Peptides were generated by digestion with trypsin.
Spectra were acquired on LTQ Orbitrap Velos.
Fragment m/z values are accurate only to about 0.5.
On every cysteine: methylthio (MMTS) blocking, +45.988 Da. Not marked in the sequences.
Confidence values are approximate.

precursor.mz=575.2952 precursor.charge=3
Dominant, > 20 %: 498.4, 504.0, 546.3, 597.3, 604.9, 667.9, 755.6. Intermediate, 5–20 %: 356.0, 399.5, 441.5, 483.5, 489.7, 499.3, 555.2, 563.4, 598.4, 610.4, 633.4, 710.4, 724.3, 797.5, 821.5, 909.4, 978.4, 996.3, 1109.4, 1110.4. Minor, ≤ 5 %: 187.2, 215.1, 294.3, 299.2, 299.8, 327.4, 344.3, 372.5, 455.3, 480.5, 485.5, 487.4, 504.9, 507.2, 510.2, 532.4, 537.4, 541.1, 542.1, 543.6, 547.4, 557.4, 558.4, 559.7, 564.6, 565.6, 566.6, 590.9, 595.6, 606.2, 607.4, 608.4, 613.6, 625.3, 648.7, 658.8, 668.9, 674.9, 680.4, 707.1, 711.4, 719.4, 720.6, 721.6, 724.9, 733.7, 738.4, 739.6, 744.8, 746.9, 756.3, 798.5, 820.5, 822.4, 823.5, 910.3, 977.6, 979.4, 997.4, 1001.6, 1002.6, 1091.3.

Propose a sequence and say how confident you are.
EFIDAHDVSIVGFFK
Chance of being right: 99%
Not ruled out: none

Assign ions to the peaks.
mz,ion
498.4,y4
597.3,y5
299.2,y5++
710.4,y6
797.5,y7
610.4,y11++
667.9,y12++
724.3,y13++
909.4,b8-H2O
455.3,b8-H2O++
604.9,b11-H2O++
633.4,b12-H2O++
499.3,y4 iso1
598.4,y5 iso1
711.4,y6 iso1
798.5,y7 iso1
910.3,b8-H2O iso1

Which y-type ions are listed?
y4, y5, y6, y7, y11, y12 and y13.